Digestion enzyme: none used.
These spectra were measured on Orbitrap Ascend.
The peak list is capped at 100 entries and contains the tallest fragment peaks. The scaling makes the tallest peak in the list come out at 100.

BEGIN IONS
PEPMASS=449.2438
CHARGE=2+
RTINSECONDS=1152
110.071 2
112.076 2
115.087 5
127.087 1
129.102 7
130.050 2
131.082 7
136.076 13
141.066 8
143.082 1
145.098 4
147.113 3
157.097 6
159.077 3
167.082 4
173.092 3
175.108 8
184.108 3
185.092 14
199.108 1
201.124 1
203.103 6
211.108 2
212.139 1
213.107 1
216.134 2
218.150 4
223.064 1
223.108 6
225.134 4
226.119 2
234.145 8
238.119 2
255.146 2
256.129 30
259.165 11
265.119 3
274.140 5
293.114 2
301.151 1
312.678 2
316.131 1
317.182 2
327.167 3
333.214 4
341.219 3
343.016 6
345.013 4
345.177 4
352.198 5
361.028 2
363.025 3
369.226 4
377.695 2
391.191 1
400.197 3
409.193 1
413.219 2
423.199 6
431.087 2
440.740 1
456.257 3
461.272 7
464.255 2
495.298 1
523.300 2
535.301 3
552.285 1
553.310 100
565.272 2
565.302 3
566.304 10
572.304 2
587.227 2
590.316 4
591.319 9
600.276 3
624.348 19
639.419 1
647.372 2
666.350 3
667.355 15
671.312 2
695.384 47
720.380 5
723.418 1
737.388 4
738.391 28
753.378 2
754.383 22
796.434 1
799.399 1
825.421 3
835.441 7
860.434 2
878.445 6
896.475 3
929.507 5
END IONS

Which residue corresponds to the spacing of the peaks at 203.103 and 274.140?
The interval measures 71.037 and matches alanine (A), residue mass 71.037.

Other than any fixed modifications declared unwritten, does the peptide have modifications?
No, none to report.

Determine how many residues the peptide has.
Length: 9 residues.

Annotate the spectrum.
ion	m/z
int AA-CO	115.087
int AA	143.082
int TA-CO	145.098
int TA	173.092
a2	175.108
b2-H2O	185.092
b2	203.103
y2-NH3	255.146
b3-H2O	256.129
b3	274.140
y6++	312.678
a4	317.182
b4-H2O	327.167
b4	345.177
y3-NH3	352.198
y3	369.226
y4	456.257
y5-H2O	535.301
y5	553.310
y6	624.348
y7	695.384
y8	796.434

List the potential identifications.
TTAAPSPPR
Probability: 99%
Further peaks fit a co-eluting peptide: GTATTMVSK [z=2] - y1 147.113, b2 159.077, y2 234.145, y3 333.214, y4 464.255, y5 565.302, y6 666.350, y7 737.388